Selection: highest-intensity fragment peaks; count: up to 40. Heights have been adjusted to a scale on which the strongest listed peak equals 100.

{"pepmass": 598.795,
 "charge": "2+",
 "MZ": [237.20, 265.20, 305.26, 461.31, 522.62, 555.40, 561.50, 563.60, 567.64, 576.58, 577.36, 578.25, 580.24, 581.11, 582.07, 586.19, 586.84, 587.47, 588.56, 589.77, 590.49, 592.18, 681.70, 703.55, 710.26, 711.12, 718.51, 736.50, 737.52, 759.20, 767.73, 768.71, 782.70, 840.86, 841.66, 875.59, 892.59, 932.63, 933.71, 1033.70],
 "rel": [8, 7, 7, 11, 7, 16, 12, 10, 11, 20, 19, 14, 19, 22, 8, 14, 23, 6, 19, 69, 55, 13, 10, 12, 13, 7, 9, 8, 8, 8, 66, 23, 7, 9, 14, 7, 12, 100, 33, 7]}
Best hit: YTGGDLEGVSAK, 99%
Modifications: none
Chemical formula: C51H81N13O20
Calculated monoisotopic mass: 1195.5721 Da
Share of listed intensity explained: 46%
Ions assigned:
- 932.63: y10
- 589.77: precursor-H2O^2
- 590.49: y6
- 933.71: y10 isotope
- 892.59: b9
- 703.55: y7
- 461.31: y5
- 718.51: b7-H2O
- 237.20: a2
- 736.50: b7
- 1033.70: y11
- 265.20: b2
- 875.59: y9

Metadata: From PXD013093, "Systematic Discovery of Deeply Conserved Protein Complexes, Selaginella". The sample was sourced from Selaginella moellendorffii. Protein digestion was performed with trypsin. Instrument = Orbitrap Fusion Lumos. Fragment masses are of low resolution, good to about 0.5 m/z.